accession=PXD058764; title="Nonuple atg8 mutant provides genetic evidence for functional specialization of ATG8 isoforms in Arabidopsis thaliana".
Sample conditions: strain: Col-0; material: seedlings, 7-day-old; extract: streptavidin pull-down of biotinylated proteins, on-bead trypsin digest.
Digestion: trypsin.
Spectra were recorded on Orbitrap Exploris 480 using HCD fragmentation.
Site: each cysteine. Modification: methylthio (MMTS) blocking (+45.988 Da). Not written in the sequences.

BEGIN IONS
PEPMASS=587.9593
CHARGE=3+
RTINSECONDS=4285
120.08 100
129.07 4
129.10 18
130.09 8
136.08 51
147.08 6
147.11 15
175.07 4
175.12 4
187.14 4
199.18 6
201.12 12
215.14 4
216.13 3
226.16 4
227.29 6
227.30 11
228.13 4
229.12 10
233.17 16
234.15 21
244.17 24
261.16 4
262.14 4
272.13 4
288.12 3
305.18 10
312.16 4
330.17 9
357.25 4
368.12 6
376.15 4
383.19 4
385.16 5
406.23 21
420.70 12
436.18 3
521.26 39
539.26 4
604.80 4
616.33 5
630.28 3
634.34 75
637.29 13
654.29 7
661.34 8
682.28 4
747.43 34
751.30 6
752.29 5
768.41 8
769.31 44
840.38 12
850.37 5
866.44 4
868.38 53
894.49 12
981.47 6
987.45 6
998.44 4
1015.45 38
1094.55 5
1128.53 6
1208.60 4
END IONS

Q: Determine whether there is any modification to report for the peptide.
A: No, there is none to report.

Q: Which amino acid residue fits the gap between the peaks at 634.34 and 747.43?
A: Difference 113.09, in line with leucine or isoleucine (L/I) (residue mass 113.08).

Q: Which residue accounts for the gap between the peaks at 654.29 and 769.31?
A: Measured gap 115.02 versus residue mass 115.03: a match to aspartate (D).

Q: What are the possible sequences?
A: SSLNHDDVFILDTASK
Estimated confidence: almost certain, 99%

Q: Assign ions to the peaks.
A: 120.08 is immonium F | 129.10 is y1-H2O | 130.09 is y1-NH3 | 147.08 is a2 | 147.11 is y1 | 175.07 is b2 | 201.12 is int(SL) | 216.13 is y2-H2O | 228.13 is int(LN) | 229.12 is int(LD) | 233.17 is int(FI-CO) | 234.15 is y2 | 261.16 is int(FI) | 288.12 is int(DTA) | 305.18 is y3 | 312.16 is int(LDT-H2O) | 330.17 is int(LDT) | 368.12 is int(HDD) | 376.15 is b7-H2O 2+ | 385.16 is b7 2+ | 406.23 is y4 | 521.26 is y5 | 539.26 is b5 | 616.33 is y6-H2O | 634.34 is y6 | 654.29 is b6 | 747.43 is y7 | 751.30 is b7-H2O | 752.29 is b7-NH3 | 769.31 is b7 | 840.38 is a8 | 850.37 is b8-H2O | 868.38 is b8 | 894.49 is y8 | 987.45 is a9 | 1015.45 is b9 | 1128.53 is b10